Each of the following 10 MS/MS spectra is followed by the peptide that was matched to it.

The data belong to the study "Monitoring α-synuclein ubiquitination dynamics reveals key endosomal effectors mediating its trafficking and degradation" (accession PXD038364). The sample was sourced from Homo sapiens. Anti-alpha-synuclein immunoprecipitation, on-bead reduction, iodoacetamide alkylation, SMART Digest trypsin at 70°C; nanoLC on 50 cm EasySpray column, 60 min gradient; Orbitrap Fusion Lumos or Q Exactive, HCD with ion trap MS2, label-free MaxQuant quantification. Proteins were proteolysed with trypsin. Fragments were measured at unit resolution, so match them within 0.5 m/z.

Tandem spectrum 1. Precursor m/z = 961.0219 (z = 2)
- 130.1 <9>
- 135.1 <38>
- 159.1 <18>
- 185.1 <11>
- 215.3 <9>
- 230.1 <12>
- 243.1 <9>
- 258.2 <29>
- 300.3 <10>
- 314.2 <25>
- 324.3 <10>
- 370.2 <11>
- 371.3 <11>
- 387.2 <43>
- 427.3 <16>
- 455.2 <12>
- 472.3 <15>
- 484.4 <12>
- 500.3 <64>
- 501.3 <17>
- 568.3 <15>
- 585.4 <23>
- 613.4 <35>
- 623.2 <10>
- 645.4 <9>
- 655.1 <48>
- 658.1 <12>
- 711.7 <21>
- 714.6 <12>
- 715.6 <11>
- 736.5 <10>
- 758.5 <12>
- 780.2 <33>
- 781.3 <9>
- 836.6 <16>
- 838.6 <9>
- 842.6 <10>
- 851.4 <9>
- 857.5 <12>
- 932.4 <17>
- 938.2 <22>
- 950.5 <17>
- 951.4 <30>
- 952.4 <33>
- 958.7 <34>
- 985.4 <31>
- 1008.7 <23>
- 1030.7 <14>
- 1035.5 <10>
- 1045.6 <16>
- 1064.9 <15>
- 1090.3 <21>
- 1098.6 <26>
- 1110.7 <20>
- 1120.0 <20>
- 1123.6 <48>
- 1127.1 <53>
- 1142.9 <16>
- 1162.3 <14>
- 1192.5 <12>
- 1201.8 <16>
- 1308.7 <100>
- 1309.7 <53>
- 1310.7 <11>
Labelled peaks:
501.3,y4
857.5,y6
985.4,y7
1098.6,y8
1308.7,y10
655.1,y10²⁺
711.7,y11²⁺
258.2,b2
387.2,b3
500.3,b4
613.4,b5
484.4,y4-NH3
230.1,a2
472.3,a4
585.4,a5
952.4,precursor-H2O²⁺
1309.7,y10+i
Plausible peptides:
1. WAELLPLLQQC[+125.0477]QVVR [fairly confident]

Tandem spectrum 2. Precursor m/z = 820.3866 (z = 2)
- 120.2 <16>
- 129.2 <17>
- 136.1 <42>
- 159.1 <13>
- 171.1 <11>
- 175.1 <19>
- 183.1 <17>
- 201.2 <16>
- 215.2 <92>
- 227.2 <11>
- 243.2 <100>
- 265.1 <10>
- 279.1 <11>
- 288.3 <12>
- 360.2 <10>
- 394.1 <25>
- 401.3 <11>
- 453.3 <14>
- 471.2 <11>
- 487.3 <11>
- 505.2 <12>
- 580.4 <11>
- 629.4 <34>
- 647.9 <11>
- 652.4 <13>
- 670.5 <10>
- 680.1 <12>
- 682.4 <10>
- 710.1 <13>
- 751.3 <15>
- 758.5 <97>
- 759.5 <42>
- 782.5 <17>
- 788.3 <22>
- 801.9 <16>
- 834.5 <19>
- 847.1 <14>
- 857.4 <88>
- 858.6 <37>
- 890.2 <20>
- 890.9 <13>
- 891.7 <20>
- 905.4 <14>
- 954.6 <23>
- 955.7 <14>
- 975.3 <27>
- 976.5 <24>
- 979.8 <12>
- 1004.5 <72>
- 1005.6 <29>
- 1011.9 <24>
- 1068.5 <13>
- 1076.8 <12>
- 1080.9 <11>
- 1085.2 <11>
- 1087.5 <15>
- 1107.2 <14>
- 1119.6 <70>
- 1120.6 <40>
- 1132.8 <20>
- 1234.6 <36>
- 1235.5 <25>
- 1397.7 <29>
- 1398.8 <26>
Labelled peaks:
175.1,y1
288.3,y2
401.3,y3
629.4,y4
758.5,y5
857.4,y6
1004.5,y7
1119.6,y8
1234.6,y9
1397.7,y10
243.2,b2
215.2,a2
120.2,imm F
136.1,imm Y
759.5,y5+i
1005.6,y7+i
1120.6,y8+i
1235.5,y9+i
1398.8,y10+i
Plausible peptides:
1. IEYDDFVEC[+125.0477]LLR [fairly confident]

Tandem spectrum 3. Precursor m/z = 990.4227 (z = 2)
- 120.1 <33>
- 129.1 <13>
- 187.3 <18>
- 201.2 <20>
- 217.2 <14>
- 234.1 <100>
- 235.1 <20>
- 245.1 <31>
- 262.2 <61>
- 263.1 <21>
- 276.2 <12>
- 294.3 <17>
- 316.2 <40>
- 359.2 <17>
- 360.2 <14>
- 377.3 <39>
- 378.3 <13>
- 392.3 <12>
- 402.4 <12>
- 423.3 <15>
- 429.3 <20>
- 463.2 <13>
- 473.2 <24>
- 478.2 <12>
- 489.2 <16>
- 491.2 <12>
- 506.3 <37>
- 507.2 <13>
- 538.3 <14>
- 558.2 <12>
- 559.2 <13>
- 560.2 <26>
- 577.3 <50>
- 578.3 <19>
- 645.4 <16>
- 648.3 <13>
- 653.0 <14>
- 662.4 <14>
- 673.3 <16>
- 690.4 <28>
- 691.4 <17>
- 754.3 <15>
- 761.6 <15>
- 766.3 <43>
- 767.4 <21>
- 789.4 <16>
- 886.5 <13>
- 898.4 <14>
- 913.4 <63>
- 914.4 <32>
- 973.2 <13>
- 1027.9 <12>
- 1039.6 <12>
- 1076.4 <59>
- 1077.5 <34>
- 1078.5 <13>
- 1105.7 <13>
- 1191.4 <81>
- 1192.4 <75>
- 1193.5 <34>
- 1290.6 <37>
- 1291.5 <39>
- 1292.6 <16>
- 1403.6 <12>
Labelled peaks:
294.3,y2
423.3,y3
538.3,y4
766.3,y5
913.4,y6
1076.4,y7
1191.4,y8
1290.6,y9
1403.6,y10
262.2,b2
377.3,b3
506.3,b4
577.3,b5
690.4,b6
789.4,b7
129.1,y1-H2O
276.2,y2-H2O
245.1,b2-NH3
359.2,b3-H2O
489.2,b4-NH3
559.2,b5-H2O
560.2,b5-NH3
673.3,b6-NH3
886.5,b8-H2O
234.1,a2
478.2,a4
662.4,a6
120.1,imm F
378.3,b3+i
507.2,b4+i
578.3,b5+i
767.4,y5+i
914.4,y6+i
1077.5,y7+i
1192.4,y8+i
Plausible peptides:
1. NFDEALVDYFC[+125.0477]DEFK [fairly confident]

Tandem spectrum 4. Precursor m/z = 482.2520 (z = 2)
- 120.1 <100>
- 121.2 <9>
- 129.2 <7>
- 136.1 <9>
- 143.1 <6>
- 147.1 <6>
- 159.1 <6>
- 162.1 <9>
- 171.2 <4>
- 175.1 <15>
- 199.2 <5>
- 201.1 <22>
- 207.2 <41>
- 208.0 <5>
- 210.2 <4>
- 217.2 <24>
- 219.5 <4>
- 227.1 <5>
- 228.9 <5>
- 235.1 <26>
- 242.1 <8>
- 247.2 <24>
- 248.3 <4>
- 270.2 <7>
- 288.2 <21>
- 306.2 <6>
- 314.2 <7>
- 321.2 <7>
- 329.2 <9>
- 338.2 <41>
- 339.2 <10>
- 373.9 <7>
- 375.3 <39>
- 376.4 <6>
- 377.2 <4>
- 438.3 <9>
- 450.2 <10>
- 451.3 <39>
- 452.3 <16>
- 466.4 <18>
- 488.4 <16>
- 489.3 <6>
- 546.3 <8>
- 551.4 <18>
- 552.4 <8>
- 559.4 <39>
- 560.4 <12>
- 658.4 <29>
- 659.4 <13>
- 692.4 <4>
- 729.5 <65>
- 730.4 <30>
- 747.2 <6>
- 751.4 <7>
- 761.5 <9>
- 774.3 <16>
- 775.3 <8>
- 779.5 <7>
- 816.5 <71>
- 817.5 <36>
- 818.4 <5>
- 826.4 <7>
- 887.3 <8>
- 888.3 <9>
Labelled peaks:
147.1,y1
375.3,y2
488.4,y3
559.4,y4
658.4,y5
729.5,y6
816.5,y7
235.1,b2
306.2,b3
129.2,y1-H2O
217.2,b2-H2O
288.2,b3-H2O
207.2,a2
376.4,y2+i
489.3,y3+i
560.4,y4+i
659.4,y5+i
730.4,y6+i
Plausible peptides:
1. FSAVALC[+125.0477]K [fairly confident]

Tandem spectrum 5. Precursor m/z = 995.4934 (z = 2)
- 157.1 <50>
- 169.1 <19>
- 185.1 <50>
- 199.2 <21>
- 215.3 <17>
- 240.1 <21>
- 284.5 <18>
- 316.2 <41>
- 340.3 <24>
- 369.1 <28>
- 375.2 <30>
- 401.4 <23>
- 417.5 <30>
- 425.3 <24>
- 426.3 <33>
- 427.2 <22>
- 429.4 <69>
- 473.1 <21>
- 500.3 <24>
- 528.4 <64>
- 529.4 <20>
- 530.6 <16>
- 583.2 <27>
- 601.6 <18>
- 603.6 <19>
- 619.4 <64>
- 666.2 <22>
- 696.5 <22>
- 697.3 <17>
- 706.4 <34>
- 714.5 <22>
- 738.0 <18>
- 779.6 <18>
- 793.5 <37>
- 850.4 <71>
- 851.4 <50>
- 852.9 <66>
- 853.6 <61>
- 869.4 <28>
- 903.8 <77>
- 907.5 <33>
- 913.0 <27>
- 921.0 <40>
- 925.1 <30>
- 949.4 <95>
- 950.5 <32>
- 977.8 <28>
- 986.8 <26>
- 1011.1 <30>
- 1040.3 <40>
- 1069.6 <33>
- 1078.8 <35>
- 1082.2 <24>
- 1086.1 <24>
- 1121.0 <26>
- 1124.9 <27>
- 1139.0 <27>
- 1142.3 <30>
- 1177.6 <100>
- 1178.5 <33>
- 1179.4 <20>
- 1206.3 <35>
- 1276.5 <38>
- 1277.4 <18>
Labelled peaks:
375.2,y2
619.4,y4
706.4,y5
793.5,y6
850.4,y7
949.4,y8
1177.6,y9
1276.5,y10
852.9,y14²⁺
903.8,y15²⁺
185.1,b2
601.6,b6
714.5,b7
583.2,b6-H2O
696.5,b7-H2O
157.1,a2
426.3,a5
986.8,precursor-H2O²⁺
851.4,y7+i
950.5,y8+i
1178.5,y9+i
1277.4,y10+i
Plausible peptides:
1. ALTPAFLVC[+125.0477]VGSSPFC[+125.0477]K [fairly confident]

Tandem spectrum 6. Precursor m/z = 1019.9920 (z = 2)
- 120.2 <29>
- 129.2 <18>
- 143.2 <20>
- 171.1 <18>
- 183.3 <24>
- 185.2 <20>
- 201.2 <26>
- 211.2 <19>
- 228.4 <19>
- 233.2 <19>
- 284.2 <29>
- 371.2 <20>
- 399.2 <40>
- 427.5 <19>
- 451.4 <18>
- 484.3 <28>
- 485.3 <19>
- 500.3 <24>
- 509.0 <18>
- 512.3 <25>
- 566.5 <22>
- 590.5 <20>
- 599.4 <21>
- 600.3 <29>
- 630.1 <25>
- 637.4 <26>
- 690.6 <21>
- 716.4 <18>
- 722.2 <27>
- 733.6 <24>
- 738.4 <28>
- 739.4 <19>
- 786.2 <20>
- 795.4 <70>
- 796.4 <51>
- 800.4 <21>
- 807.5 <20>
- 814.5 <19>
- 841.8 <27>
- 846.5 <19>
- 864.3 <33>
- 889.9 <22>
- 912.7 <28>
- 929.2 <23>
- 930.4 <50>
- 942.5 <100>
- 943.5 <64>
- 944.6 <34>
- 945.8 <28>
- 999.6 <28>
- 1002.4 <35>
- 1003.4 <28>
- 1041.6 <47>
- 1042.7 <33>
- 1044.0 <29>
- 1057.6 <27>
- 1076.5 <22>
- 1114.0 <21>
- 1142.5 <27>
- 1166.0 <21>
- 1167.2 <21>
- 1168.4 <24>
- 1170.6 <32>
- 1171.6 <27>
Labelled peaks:
637.4,y5
738.4,y6
795.4,y7
942.5,y8
1041.6,y9
1170.6,y10
171.1,b2
284.2,b3
399.2,b4
512.3,b5
143.2,a2
371.2,a4
484.3,a5
120.2,imm F
943.5,y8+i
1042.7,y9+i
1171.6,y10+i
Plausible peptides:
1. GLLDLC[+125.0477]EEVFGTADLYR [fairly confident]

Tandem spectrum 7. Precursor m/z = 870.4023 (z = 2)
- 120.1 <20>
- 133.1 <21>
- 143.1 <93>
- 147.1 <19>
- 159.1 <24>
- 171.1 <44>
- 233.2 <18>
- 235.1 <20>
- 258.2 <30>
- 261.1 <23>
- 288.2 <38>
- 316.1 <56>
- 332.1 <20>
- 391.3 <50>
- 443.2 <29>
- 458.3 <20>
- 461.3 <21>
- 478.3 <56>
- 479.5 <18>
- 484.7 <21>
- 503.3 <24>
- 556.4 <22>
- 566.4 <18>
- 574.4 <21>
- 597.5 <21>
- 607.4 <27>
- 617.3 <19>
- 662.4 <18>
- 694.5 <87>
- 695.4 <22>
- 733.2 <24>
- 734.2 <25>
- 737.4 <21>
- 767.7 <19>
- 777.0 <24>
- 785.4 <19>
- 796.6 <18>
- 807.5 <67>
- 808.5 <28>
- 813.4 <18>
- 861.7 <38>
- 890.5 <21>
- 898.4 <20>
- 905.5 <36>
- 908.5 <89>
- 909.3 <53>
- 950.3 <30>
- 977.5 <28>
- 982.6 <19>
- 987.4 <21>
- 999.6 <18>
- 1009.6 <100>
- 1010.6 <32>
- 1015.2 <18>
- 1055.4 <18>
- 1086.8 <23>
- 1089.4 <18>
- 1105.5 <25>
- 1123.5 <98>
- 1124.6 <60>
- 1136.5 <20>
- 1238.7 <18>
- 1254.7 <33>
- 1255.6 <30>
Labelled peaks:
147.1,y1
391.3,y3
478.3,y4
607.4,y5
694.5,y6
807.5,y7
908.5,y8
1009.6,y9
1123.5,y10
1254.7,y11
785.4,y13²⁺
171.1,b2
258.2,b3
617.3,b5
461.3,y4-NH3
890.5,y8-H2O
143.1,a2
458.3,a4
1105.5,a10 or y10-H2O
861.7,precursor-H2O²⁺
120.1,imm F
479.5,y4+i
695.4,y6+i
808.5,y7+i
909.3,y8+i
1010.6,y9+i
1124.6,y10+i
1255.6,y11+i
Plausible peptides:
1. GISC[+125.0477]MNTTLSESPFK [fairly confident]

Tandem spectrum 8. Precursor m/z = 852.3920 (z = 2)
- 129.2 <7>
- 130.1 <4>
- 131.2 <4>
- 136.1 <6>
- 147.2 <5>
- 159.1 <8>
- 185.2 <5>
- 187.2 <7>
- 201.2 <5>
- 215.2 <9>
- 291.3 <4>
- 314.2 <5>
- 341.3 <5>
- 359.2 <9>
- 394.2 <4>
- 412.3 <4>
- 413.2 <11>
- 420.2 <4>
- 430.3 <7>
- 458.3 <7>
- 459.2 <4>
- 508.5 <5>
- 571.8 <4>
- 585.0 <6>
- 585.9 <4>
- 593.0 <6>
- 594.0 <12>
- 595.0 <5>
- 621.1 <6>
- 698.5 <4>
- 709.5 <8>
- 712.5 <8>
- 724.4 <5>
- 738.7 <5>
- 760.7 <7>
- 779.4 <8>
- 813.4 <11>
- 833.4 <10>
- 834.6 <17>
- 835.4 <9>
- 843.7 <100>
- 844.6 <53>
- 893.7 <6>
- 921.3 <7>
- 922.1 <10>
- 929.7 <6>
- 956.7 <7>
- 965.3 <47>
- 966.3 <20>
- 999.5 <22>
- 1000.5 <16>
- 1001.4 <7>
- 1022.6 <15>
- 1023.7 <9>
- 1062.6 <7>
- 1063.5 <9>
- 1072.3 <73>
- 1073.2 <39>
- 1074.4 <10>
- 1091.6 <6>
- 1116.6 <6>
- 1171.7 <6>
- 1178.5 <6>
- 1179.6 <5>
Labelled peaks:
147.2,y1
291.3,y3
420.2,y4
833.4,y8
1091.6,y10
1178.5,y11
185.2,b2
413.2,b3
129.2,y1-H2O
187.2,y2-NH3
724.4,b6-H2O
843.7,precursor-H2O²⁺
1179.6,y11+i
Plausible peptides:
1. LAC[+125.0477]LSEEGNEIESGK [fairly confident]

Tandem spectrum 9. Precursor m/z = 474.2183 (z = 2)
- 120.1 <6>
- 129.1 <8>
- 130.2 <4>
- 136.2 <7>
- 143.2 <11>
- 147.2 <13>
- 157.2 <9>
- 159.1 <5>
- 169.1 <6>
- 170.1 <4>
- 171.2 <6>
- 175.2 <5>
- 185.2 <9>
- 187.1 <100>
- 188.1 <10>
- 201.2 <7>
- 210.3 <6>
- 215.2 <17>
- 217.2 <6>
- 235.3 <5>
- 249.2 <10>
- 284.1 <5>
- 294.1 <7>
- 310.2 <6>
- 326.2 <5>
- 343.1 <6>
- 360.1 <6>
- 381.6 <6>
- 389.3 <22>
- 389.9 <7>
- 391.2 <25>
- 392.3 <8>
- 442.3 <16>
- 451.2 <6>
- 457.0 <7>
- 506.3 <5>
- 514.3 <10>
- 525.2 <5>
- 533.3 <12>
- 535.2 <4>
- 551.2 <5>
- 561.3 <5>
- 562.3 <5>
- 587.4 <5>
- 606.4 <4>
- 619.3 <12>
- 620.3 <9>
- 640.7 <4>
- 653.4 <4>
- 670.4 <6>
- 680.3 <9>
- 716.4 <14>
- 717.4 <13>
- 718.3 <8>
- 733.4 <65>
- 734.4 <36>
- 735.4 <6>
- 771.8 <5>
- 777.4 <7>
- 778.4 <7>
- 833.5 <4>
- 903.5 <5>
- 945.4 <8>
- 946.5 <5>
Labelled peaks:
147.2,y1
294.1,y2
391.2,y3
619.3,y4
310.2,y4²⁺
733.4,y5
215.2,b2
129.1,y1-H2O
716.4,y5-NH3
187.1,a2
120.1,imm F
392.3,y3+i
734.4,y5+i
Plausible peptides:
1. DVNC[+125.0477]PFK [fairly confident]

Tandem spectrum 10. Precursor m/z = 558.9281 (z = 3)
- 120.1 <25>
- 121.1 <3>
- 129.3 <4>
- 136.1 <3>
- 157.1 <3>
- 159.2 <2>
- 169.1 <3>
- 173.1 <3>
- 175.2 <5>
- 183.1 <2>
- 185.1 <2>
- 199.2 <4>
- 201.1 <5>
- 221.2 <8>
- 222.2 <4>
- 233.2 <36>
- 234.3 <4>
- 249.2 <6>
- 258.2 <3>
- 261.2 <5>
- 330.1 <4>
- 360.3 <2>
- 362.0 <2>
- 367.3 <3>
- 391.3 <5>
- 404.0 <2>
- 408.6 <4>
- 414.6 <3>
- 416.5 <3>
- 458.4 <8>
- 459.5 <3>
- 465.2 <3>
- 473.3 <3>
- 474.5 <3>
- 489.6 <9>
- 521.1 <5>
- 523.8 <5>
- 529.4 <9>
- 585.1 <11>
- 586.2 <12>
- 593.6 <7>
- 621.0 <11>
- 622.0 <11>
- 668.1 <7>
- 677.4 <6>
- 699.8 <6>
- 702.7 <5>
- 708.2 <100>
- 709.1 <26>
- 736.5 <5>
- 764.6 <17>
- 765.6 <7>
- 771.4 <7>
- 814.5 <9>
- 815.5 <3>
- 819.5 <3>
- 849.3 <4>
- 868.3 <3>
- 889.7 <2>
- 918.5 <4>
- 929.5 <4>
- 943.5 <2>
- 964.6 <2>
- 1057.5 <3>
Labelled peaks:
175.2,y1
677.4,y5
814.5,y6
929.5,y7
1057.5,y8
529.4,y8²⁺
708.2,y10²⁺
764.6,y11²⁺
261.2,b2
621.0,b9²⁺
157.1,y1-H2O
233.2,a2
585.1,y9-H2O²⁺ or y9-NH3²⁺
120.1,imm F
815.5,y6+i
Plausible peptides:
1. FIC[+125.0477]EQDHQNFLR [fairly confident]